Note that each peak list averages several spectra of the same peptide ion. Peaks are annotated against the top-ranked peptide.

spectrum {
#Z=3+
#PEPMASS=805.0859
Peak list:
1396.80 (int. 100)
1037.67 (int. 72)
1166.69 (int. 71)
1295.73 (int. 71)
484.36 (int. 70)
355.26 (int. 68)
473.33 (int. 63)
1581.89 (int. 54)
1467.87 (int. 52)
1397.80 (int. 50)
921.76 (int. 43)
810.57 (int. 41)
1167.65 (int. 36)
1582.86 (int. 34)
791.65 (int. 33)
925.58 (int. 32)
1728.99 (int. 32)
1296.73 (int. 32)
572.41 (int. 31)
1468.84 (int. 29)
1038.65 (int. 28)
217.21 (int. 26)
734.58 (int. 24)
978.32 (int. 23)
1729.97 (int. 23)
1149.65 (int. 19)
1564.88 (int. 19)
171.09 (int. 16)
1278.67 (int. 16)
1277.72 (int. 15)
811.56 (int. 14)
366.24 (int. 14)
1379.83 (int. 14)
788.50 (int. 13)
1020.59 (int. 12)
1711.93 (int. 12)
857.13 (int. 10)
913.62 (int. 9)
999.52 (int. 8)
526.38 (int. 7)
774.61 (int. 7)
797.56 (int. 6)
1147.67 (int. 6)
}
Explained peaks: y3 at 355.26 | y4 at 484.36 | y7 at 810.57 | y9 at 1037.67 | y10 at 1166.69 | y11 at 1295.73 | y12 at 1396.80 | y13 at 1467.87 | y13++ at 734.58 | y14 at 1581.89 | y14++ at 791.65 | y15 at 1728.99 | y16++ at 921.76 | y17++ at 978.32 | b5 at 572.41 | y9-NH3 at 1020.59 | y10-NH3 at 1149.65 | y11-H2O at 1277.72 | y11-NH3 at 1278.67 | y12-NH3 at 1379.83 | y14-NH3 at 1564.88 | y15-NH3 at 1711.93 | y7 isotope at 811.56 | y9 isotope at 1038.65 | y10 isotope at 1167.65 | y11 isotope at 1296.73 | y12 isotope at 1397.80 | y13 isotope at 1468.84 | y14 isotope at 1582.86 | y15 isotope at 1729.97
Match: VIDMLLFNATEELNNIVEHAK, 0.99
PTMs: none
Chemical formula: C107H173N27O34S
Theoretical neutral mass: 2412.2359 Da
Matched intensity: 84%
Backbone bonds with an ion: 12 of 20

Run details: Species of origin: Zea mays. Fragmentation by HCD. Fragment masses are of low resolution, good to about 0.5 m/z.